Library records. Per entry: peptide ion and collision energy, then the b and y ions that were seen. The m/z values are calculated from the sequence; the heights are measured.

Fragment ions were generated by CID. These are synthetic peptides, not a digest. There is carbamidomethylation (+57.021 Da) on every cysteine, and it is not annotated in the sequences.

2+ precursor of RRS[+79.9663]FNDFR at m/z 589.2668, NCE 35
ion at 175.119, 2 <y1>
ion at 313.210, 6 <b2>
ion at 314.142, 1 <b4(2+)>
ion at 322.187, 100 <y2>
ion at 428.677, 1 <b6(2+)>
ion at 480.208, 7 <b3>
ion at 502.211, 2 <b7(2+)>
ion at 511.216, 3 <y7(2+)>
ion at 551.257, 3 <y4>
ion at 698.326, 3 <y5>
ion at 741.319, 4 <b5>
ion at 856.346, 75 <b6>
ion at 865.324, 2 <y6>
ion at 1003.415, 1 <b7>

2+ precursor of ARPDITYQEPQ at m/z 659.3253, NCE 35
ion at 228.146, 7 <b2>
ion at 244.129, 57 <y2>
ion at 373.172, 4 <y3>
ion at 440.225, 4 <b4>
ion at 473.243, 2 <b8(2+)>
ion at 501.230, 10 <y4>
ion at 537.764, 9 <b9(2+)>
ion at 553.309, 28 <b5>
ion at 586.291, 10 <b10(2+)>
ion at 623.807, 5 <y10(2+)>
ion at 765.341, 14 <y6>
ion at 817.420, 16 <b7>
ion at 878.425, 2 <y7>
ion at 945.479, 25 <b8>
ion at 1074.521, 100 <b9>
ion at 1090.505, 14 <y9>

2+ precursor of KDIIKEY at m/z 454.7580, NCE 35
ion at 182.081, 70 <y1>
ion at 244.129, 6 <b2>
ion at 311.124, 7 <y2>
ion at 333.197, 1 <y5(2+)>
ion at 357.213, 6 <b3>
ion at 364.221, 38 <b6(2+)>
ion at 439.219, 12 <y3>
ion at 470.297, 11 <b4>
ion at 552.303, 11 <y4>
ion at 598.392, 17 <b5>
ion at 665.387, 16 <y5>
ion at 727.435, 100 <b6>
ion at 780.414, 51 <y6>

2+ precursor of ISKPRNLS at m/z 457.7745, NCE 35
ion at 201.123, 6 <b2>
ion at 329.218, 3 <b3>
ion at 348.711, 14 <b6(2+)>
ion at 357.716, 52 <y6(2+)>
ion at 401.233, 57 <y7(2+)>
ion at 405.253, 17 <b7(2+)>
ion at 426.271, 3 <b4>
ion at 582.372, 1 <b5>
ion at 586.331, 100 <y5>
ion at 696.415, 6 <b6>
ion at 714.426, 14 <y6>
ion at 801.458, 8 <y7>

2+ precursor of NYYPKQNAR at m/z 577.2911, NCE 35
ion at 246.156, 2 <y2>
ion at 278.114, 10 <b2>
ion at 308.680, 3 <y5(2+)>
ion at 357.206, 9 <y6(2+)>
ion at 360.199, 2 <y3>
ion at 438.738, 29 <y7(2+)>
ion at 441.177, 32 <b3>
ion at 454.717, 8 <b7(2+)>
ion at 488.258, 5 <y4>
ion at 520.270, 7 <y8(2+)>
ion at 538.230, 2 <b4>
ion at 616.353, 4 <y5>
ion at 713.405, 100 <y6>
ion at 876.469, 12 <y7>

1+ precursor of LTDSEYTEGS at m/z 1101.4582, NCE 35
ion at 546.241, 6 <b5>
ion at 556.225, 9 <y5>
ion at 685.268, 4 <y6>
ion at 709.304, 30 <b6>
ion at 772.300, 2 <y7>
ion at 810.352, 22 <b7>
ion at 887.326, 4 <y8>
ion at 939.394, 100 <b8>
ion at 988.374, 1 <y9>
ion at 996.416, 64 <b9>

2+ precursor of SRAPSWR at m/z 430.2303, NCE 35
ion at 175.119, 41 <y1>
ion at 244.140, 31 <b2>
ion at 250.135, 3 <b5(2+)>
ion at 273.145, 9 <y4(2+)>
ion at 308.664, 7 <y5(2+)>
ion at 315.178, 19 <b3>
ion at 343.174, 10 <b6(2+)>
ion at 361.198, 10 <y2>
ion at 386.714, 16 <y6(2+)>
ion at 412.230, 87 <b4>
ion at 448.230, 12 <y3>
ion at 499.262, 39 <b5>
ion at 545.283, 78 <y4>
ion at 616.320, 100 <y5>
ion at 685.342, 58 <b6>

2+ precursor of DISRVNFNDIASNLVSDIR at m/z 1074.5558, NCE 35
ion at 472.251, 3 <b4>
ion at 490.262, 3 <y4>
ion at 571.320, 2 <b5>
ion at 589.330, 2 <y5>
ion at 685.363, 3 <b6>
ion at 702.414, 3 <y6>
ion at 780.394, 2 <b14(2+)>
ion at 816.457, 3 <y7>
ion at 832.431, 3 <b7>
ion at 903.489, 6 <y8>
ion at 916.984, 1 <y16(2+)>
ion at 946.474, 12 <b8>
ion at 960.500, 5 <y17(2+)>
ion at 974.527, 7 <y9>
ion at 1017.042, 100 <y18(2+)>
ion at 1061.501, 58 <b9>
ion at 1087.611, 59 <y10>
ion at 1174.585, 4 <b10>
ion at 1202.638, 4 <y11>
ion at 1245.622, 5 <b11>
ion at 1316.680, 4 <y12>
ion at 1332.654, 3 <b12>
ion at 1446.697, 2 <b13>
ion at 1463.749, 3 <y13>
ion at 1559.781, 3 <b14>
ion at 1577.792, 5 <y14>
ion at 1658.850, 4 <b15>
ion at 1676.860, 5 <y15>
ion at 1745.882, 8 <b16>
ion at 1860.909, 58 <b17>
ion at 1973.993, 2 <b18>

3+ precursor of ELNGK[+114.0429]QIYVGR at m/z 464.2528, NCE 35
ion at 175.119, 4 <y1>
ion at 232.140, 17 <y2>
ion at 243.134, 4 <b2>
ion at 247.640, 17 <y4(2+)>
ion at 304.182, 10 <y5(2+)>
ion at 328.672, 5 <b5(2+)>
ion at 331.209, 44 <y3>
ion at 357.177, 5 <b3>
ion at 368.211, 12 <y6(2+)>
ion at 392.701, 6 <b6(2+)>
ion at 414.198, 2 <b4>
ion at 449.243, 15 <b7(2+)>
ion at 489.280, 3 <y7(2+)>
ion at 494.272, 100 <y4>
ion at 517.791, 18 <y8(2+)>
ion at 530.775, 6 <b8(2+)>
ion at 574.812, 16 <y9(2+)>
ion at 580.309, 4 <b9(2+)>
ion at 607.356, 25 <y5>
ion at 608.820, 9 <b10(2+)>
ion at 631.354, 9 <y10(2+)>
ion at 656.336, 10 <b5>
ion at 735.415, 4 <y6>
ion at 784.395, 2 <b6>

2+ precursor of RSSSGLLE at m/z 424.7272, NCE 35
ion at 148.060, 33 <y1>
ion at 261.145, 26 <y2>
ion at 294.659, 1 <b6(2+)>
ion at 351.201, 20 <b7(2+)>
ion at 418.204, 6 <b4>
ion at 475.226, 1 <b5>
ion at 518.282, 1 <y5>
ion at 588.310, 44 <b6>
ion at 701.394, 100 <b7>